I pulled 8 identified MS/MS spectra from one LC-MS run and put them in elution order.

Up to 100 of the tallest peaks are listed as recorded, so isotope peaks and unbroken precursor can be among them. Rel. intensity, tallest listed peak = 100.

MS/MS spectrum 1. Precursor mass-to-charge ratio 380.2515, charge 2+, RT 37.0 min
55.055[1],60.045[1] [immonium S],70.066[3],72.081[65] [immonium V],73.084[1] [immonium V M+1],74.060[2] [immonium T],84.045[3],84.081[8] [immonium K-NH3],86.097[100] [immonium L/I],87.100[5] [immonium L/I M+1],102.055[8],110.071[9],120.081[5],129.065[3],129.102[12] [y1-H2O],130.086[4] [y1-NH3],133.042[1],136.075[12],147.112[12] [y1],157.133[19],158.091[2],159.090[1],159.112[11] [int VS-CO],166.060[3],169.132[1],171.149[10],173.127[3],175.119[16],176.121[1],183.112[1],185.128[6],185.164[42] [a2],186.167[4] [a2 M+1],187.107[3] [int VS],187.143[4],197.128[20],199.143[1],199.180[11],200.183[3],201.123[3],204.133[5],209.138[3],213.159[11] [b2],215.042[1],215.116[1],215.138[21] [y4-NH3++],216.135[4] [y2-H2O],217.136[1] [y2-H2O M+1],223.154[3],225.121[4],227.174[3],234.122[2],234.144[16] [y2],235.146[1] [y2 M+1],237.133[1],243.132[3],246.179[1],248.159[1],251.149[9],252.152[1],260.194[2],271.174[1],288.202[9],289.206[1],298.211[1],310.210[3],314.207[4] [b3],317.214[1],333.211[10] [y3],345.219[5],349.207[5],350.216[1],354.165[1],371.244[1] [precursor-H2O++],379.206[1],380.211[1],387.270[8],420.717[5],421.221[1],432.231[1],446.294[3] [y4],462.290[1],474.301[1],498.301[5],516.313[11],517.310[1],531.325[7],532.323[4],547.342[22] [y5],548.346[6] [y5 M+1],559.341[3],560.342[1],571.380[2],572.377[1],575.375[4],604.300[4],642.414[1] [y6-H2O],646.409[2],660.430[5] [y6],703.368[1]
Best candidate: VLTLVSK
Posterior probability: 99%
Matched intensity: 57%
Source protein: Bifunctional glutamate/proline--tRNA ligase (A0A7M7QFY7)
Residues: 169-175
Taxon: Nasonia vitripennis

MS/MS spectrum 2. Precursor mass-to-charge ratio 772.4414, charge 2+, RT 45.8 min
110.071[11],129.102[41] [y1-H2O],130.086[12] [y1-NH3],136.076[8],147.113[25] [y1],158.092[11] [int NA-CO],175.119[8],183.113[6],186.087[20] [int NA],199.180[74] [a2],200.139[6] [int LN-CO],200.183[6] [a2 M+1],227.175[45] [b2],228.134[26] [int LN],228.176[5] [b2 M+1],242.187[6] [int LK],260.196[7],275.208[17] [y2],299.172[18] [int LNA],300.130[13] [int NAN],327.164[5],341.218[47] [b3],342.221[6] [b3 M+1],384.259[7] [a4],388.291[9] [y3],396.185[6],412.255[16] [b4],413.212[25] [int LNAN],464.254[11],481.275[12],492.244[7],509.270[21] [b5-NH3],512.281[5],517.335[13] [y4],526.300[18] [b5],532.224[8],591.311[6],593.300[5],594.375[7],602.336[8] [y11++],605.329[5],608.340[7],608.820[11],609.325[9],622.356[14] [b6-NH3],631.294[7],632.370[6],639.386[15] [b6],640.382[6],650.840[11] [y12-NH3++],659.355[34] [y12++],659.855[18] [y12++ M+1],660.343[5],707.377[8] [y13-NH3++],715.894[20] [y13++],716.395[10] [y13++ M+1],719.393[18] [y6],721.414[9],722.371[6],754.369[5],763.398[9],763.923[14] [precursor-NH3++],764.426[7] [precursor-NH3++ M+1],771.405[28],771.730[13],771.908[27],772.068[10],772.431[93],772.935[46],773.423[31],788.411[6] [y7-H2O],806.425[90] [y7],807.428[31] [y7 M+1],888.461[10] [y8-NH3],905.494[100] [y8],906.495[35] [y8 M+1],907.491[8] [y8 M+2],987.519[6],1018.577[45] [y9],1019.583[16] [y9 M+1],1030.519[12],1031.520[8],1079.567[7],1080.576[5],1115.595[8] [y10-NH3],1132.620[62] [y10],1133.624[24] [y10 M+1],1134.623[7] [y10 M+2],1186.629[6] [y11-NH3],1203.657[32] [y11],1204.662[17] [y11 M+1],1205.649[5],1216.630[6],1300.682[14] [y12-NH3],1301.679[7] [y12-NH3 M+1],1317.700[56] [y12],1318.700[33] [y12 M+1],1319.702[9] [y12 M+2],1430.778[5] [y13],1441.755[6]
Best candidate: ILNANLVSSDELKK
Posterior probability: 99%
Matched intensity: 72%

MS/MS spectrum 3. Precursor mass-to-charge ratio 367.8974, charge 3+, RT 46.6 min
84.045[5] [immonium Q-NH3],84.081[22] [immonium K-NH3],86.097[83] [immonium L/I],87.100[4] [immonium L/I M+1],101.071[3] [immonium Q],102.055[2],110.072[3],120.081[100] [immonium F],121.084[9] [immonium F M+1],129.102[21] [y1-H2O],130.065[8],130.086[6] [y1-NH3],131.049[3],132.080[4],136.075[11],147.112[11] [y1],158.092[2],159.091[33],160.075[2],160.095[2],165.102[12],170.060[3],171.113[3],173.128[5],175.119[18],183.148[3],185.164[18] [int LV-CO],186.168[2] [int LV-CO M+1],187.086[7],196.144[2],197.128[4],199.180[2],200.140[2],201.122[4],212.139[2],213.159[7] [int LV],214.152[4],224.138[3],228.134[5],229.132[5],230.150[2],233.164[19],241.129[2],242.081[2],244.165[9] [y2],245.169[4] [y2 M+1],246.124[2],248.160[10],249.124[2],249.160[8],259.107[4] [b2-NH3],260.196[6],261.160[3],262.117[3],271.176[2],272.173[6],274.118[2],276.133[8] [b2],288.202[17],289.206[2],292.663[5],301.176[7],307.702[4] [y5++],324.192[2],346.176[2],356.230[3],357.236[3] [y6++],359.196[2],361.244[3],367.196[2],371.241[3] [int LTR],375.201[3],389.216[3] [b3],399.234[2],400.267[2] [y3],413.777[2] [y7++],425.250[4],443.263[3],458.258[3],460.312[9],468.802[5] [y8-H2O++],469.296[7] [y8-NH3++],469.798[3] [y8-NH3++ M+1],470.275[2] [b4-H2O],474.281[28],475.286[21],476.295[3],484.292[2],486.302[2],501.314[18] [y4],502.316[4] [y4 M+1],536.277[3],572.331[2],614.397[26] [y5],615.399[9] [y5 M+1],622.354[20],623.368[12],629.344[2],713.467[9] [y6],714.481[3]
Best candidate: FQLVLTRPK
Posterior probability: 99%
Matched intensity: 52%

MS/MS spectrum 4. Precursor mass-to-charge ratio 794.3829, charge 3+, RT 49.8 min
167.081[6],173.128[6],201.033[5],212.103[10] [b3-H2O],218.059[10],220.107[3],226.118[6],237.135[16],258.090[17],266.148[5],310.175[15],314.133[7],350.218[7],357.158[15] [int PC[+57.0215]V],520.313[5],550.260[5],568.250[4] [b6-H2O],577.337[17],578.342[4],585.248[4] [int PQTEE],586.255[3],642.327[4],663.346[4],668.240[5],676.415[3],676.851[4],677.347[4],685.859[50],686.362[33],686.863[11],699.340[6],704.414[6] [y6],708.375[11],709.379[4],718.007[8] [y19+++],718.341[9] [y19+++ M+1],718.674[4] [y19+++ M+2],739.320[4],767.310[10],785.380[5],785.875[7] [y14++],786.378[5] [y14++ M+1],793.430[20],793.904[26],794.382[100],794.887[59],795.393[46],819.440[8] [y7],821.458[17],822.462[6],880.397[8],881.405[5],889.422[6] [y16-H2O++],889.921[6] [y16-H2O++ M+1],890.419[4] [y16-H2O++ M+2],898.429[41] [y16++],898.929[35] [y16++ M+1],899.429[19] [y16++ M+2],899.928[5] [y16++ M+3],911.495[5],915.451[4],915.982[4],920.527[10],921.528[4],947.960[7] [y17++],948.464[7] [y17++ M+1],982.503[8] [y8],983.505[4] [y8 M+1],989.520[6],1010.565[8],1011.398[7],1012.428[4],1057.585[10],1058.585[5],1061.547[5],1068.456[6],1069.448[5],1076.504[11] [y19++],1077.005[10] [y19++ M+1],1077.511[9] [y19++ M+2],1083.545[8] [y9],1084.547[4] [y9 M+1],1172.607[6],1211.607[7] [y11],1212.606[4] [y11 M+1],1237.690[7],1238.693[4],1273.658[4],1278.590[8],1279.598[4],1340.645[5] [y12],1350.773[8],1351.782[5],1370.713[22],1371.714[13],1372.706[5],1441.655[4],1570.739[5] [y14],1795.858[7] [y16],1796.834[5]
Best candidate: GTAPC[+57.0215]VPQTEEGATYDAMLNKK
Posterior probability: 90%
Matched intensity: 27%
Source protein: 10-formyltetrahydrofolate dehydrogenase (100119020, A0A7M7G7T3)
Residues: 189-210
Taxon: Nasonia vitripennis

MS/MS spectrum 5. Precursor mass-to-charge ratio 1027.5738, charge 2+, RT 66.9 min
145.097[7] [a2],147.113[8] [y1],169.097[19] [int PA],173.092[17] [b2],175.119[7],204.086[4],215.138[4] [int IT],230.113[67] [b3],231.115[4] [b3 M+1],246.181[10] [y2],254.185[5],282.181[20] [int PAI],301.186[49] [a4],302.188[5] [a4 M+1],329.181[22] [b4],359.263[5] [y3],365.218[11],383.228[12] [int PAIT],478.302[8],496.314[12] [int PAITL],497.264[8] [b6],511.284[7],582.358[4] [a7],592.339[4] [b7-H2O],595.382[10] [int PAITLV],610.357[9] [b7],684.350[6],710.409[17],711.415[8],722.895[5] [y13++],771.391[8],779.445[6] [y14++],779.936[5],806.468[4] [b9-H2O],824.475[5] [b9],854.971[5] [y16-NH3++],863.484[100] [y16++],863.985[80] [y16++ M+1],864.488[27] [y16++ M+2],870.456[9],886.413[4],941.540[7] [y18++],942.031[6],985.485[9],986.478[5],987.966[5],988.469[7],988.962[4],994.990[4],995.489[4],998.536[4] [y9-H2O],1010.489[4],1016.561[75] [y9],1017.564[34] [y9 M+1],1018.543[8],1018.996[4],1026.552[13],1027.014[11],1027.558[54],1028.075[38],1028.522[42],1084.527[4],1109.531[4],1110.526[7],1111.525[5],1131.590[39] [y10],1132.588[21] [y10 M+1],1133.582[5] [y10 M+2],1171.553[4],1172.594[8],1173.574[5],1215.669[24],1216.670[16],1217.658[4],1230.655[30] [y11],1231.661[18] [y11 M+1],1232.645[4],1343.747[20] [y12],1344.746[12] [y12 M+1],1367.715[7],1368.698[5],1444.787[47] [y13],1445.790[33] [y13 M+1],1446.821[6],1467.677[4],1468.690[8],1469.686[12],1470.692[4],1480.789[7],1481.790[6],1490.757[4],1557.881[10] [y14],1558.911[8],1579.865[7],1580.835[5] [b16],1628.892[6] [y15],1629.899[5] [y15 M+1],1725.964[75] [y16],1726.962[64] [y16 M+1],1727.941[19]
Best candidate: TAGVPAITLVDPTSKEDIVK
Posterior probability: 99%
Matched intensity: 67%

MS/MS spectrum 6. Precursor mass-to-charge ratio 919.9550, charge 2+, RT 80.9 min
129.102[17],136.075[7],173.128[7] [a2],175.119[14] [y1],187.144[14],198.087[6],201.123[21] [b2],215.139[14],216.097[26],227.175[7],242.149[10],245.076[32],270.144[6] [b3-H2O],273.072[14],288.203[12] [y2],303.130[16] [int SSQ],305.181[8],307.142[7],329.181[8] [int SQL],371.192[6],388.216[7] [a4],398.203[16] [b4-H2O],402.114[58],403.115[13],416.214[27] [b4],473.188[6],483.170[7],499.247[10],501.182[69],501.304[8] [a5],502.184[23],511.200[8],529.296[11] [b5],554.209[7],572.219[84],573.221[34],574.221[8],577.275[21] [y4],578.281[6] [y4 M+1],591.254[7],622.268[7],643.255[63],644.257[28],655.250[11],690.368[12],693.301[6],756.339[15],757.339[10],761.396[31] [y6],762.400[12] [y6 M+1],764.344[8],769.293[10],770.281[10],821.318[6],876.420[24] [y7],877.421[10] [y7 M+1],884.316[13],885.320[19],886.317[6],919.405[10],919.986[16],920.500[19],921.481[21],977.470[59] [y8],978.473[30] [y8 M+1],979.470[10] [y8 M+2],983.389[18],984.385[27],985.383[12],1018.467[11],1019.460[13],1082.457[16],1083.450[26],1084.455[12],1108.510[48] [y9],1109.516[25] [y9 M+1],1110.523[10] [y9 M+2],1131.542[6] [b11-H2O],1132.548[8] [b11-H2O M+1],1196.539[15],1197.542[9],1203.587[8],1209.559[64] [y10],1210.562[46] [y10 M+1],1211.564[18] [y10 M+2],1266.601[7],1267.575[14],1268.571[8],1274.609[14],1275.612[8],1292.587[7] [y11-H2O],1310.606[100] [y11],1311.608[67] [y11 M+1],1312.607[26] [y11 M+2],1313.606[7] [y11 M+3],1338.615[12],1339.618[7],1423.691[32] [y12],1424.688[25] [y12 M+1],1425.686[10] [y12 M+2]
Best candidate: LSSQLTTMTDALC[+57.0215]ELR
Posterior probability: 99%
Matched intensity: 45%

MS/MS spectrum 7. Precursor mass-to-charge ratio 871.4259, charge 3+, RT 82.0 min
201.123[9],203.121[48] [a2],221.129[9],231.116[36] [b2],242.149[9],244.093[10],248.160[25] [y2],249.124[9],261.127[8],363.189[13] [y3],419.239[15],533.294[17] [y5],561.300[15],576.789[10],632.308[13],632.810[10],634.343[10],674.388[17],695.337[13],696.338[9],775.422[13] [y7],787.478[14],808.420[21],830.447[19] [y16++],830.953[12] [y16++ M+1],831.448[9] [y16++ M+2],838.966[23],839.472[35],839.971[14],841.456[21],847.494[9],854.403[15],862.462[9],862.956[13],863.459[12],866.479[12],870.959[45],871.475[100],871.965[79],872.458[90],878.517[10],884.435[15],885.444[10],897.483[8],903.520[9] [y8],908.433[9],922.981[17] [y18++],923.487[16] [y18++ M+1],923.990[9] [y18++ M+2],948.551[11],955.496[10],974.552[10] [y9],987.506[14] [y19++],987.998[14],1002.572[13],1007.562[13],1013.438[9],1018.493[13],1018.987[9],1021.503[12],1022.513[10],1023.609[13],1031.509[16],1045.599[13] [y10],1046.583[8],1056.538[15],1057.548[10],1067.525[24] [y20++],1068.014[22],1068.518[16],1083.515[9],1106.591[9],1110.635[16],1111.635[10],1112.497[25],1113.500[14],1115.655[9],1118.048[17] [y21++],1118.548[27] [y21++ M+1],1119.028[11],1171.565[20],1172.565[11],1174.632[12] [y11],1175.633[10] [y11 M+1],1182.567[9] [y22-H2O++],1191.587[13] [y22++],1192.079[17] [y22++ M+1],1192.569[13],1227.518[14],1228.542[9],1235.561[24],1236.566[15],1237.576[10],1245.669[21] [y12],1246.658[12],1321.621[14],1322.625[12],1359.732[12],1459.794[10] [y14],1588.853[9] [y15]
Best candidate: VMFTC[+57.0215]ENAAETLAEAAKLEGIDTK
Posterior probability: 99%
Matched intensity: 27%
Source protein: Luciferin 4-monooxygenase (100678103, A0A7M7LKS2)
Residues: 133-156
Taxon: Nasonia vitripennis

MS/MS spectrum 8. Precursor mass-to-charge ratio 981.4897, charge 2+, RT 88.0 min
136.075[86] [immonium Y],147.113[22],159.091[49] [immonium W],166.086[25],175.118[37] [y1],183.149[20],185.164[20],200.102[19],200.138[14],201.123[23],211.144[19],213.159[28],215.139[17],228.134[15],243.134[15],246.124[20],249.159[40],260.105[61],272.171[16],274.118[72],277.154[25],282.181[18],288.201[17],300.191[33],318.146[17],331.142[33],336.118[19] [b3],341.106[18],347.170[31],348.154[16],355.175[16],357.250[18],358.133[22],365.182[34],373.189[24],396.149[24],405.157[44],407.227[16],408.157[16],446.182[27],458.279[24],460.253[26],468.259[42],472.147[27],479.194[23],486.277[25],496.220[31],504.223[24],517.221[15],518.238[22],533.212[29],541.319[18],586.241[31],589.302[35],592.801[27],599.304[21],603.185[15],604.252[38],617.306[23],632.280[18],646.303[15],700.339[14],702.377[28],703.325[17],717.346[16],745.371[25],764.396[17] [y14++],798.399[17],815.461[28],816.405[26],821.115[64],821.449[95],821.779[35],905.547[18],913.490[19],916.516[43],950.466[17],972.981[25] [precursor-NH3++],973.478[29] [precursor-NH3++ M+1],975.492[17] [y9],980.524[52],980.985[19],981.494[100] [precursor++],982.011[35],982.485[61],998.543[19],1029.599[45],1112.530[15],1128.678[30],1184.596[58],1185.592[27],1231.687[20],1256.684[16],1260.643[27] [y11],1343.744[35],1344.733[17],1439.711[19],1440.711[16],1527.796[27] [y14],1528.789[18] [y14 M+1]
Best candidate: GDYVPGIWVDGMDVLAVR
Posterior probability: 90%
Matched intensity: 16%

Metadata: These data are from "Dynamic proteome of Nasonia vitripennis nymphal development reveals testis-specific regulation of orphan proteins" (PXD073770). Species sampled: Nasonia vitripennis. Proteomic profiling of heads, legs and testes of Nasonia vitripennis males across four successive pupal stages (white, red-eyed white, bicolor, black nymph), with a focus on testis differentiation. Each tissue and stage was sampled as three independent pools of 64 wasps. The protein sample was treated with trypsin for digestion. Spectrometer: Q Exactive HF.